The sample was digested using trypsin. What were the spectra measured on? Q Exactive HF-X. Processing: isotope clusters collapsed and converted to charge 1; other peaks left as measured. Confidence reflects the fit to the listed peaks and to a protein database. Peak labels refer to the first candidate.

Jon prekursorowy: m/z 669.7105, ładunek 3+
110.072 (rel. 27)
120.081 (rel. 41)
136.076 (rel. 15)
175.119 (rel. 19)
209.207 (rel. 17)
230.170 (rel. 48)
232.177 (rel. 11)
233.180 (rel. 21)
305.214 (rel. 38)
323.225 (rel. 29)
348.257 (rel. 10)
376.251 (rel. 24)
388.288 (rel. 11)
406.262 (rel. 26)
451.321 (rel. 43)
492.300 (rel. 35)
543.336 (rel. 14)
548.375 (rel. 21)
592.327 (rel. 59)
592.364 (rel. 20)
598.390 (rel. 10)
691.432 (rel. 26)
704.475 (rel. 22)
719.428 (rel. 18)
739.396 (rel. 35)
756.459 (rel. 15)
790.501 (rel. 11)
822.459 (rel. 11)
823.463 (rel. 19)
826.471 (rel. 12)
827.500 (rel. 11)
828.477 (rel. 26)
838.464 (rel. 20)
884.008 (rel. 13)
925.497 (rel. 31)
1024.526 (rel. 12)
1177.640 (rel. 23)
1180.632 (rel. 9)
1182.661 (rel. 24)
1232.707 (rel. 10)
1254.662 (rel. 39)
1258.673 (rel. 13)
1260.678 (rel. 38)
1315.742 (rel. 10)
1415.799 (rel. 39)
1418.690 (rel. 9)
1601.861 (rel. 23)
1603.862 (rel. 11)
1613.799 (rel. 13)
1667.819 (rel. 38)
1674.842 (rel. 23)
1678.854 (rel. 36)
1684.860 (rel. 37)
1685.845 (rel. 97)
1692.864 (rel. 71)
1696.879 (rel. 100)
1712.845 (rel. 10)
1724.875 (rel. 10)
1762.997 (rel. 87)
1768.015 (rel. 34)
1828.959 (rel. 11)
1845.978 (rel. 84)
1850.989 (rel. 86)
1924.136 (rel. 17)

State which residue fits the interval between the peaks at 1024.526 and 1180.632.
The distance between the peaks is 156.106, which fits the residue mass of arginine (R), 156.101.

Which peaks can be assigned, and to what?
* 120.081 = imm(F)
* 305.214 = intact tag
* 348.257 = a1
* 376.251 = b1
* 451.321 = y1
* 492.300 = y6 2+
* 592.327 = b3
* 598.390 = y2
* 739.396 = b4
* 756.459 = y4
* 827.500 = y5
* 838.464 = b5
* 1024.526 = b7
* 1180.632 = b8
* 1415.799 = y10

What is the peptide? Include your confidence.
[TMTpro]-ATDFVADRAGTFK[TMTpro]
Certainty: 0.99

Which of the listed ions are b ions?
b1, b3, b4, b5, b7 and b8.

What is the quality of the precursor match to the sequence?
The mass error is +0.7 ppm, as the calculated m/z is 669.7100.

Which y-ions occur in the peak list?
y1, y2, y4, y5, y6 and y10.